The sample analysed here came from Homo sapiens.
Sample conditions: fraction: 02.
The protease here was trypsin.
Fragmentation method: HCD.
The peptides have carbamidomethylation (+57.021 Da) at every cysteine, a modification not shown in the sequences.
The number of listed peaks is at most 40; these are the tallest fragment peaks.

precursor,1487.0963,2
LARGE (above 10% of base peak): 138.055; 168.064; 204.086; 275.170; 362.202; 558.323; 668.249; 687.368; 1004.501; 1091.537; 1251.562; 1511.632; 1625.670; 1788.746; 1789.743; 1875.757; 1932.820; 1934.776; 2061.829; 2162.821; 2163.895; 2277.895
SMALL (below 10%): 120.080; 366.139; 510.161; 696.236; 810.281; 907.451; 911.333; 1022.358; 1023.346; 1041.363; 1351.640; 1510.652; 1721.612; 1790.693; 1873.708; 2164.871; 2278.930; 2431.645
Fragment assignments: 120.08 -> immonium F; 275.17 -> y3; 362.20 -> y4; 510.16 -> b4; 558.32 -> y6; 668.25 -> a5; 687.37 -> y7; 696.24 -> b5; 810.28 -> b6; 907.45 -> y9; 911.33 -> b7; 1004.50 -> y10; 1022.36 -> b8-H2O; 1023.35 -> b8-NH3; 1091.54 -> y11; 1251.56 -> y12; 1510.65 -> y14; 1625.67 -> y15; 1721.61 -> b14; 1788.75 -> y16; 1789.74 -> y16 iso1; 1875.76 -> y17; 1932.82 -> y18; 2061.83 -> y19
Assignment: FSDCWNTEGSYDCVCSPGYEPVSGAK at M+1 (0.90)
Share of listed intensity explained: 75% | Measured neutral mass: 2972.178 Da (M+1 peak) | Order not shown by the fragments: F1-C4, C13-V14, G18-Y19, P21-V22, G24-K26